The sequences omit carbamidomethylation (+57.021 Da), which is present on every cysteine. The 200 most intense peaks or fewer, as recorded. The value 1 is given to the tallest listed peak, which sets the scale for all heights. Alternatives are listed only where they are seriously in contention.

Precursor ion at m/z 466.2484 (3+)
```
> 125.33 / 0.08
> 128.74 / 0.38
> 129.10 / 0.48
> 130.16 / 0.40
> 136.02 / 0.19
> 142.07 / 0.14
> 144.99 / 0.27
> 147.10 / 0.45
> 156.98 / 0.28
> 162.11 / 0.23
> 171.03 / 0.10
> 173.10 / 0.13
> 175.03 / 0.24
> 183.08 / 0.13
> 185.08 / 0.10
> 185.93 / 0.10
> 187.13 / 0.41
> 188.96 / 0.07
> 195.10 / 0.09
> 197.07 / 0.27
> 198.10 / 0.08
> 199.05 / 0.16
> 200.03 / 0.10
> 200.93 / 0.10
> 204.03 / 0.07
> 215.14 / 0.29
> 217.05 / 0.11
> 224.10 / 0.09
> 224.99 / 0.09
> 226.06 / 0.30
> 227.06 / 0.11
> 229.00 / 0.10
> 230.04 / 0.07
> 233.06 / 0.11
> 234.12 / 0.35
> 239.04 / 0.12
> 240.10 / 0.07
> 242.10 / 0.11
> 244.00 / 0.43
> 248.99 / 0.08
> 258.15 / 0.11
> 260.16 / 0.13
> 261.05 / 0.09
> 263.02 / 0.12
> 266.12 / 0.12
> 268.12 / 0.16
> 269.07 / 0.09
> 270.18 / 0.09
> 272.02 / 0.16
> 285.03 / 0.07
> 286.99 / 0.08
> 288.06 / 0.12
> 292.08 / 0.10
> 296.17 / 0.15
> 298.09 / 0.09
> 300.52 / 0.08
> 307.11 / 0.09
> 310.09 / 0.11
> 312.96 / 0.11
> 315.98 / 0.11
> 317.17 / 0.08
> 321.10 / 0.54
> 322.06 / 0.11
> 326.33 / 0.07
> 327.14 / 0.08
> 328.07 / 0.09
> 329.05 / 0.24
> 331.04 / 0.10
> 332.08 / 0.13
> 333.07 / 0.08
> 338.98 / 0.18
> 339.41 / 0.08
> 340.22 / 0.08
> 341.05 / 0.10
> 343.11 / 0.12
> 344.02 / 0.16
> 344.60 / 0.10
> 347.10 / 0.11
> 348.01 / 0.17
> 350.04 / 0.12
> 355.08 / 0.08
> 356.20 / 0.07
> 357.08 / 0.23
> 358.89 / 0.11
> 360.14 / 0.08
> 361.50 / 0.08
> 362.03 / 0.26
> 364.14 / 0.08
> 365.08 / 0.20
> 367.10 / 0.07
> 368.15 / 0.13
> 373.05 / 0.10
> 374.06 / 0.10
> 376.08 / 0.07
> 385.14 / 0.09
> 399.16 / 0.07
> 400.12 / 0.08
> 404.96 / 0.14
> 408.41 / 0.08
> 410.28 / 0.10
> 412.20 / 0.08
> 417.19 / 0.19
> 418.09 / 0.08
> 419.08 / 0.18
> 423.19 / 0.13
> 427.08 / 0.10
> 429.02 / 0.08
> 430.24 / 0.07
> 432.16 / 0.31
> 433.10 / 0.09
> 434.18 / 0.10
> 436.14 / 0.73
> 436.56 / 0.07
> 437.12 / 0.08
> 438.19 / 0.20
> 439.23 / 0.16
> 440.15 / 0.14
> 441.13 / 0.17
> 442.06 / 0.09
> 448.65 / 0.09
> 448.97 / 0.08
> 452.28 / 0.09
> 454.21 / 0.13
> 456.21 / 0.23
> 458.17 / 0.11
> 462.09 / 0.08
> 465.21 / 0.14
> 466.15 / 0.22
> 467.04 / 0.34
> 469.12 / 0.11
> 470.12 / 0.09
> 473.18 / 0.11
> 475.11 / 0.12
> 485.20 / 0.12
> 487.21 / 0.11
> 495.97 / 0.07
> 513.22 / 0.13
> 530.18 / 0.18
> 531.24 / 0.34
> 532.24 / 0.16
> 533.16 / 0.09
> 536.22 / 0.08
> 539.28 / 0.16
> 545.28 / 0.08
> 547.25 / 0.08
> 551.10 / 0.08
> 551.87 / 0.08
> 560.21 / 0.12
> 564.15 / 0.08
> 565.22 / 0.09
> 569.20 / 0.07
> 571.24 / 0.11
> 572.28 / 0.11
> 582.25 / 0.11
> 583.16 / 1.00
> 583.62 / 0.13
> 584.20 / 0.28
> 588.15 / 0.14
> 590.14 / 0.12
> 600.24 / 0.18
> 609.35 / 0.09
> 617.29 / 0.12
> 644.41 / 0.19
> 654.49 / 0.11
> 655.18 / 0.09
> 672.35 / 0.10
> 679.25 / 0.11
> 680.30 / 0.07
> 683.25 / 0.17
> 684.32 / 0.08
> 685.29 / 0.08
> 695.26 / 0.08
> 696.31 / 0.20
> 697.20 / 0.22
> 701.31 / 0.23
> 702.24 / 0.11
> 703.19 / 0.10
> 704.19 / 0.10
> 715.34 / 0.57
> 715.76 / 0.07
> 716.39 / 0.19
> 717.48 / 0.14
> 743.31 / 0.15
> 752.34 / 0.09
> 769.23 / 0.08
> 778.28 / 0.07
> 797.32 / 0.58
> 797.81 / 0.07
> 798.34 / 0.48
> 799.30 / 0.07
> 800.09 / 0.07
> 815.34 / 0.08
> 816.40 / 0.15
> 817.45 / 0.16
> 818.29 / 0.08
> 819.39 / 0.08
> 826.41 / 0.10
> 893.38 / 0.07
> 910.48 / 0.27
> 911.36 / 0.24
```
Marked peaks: y1 +K 147.10, y2 +S 234.12, y3 +S 321.10, y4 +D 436.14, y5 +F 583.16, y6 +L 696.31, y7 +T 797.32, y8 +I 910.48, b2 +SG 144.99, b5 +VDK 487.21, b6 +I 600.24, b7 +T 701.31, y1-H2O 129.10, y8-NH3 893.38, b3-H2O 226.06, b3 or b5++ 244.00, b11++ or b6-H2O 582.25, b7 iso1 702.24
Sequences that fit:
1. SGVDKITLFDSSK | high
Modifications: none | Chemical formula: C61H101N15O22 | Calculated monoisotopic mass: 1395.7246 Da | Bond coverage: 9 of 12 | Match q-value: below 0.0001 | Order not shown by the fragments: S1-G2, V3-K5

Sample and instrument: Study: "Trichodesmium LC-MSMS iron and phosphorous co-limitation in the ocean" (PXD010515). Organism of origin: Trichodesmium erythraeum IMS101. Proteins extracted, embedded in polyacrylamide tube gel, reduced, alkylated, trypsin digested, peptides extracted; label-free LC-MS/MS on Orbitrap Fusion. Experimental condition: strain: IMS101. Protein digestion was performed with trypsin. Note that the instrument was Orbitrap Fusion. MS2 resolution: low (0.5 m/z tolerance).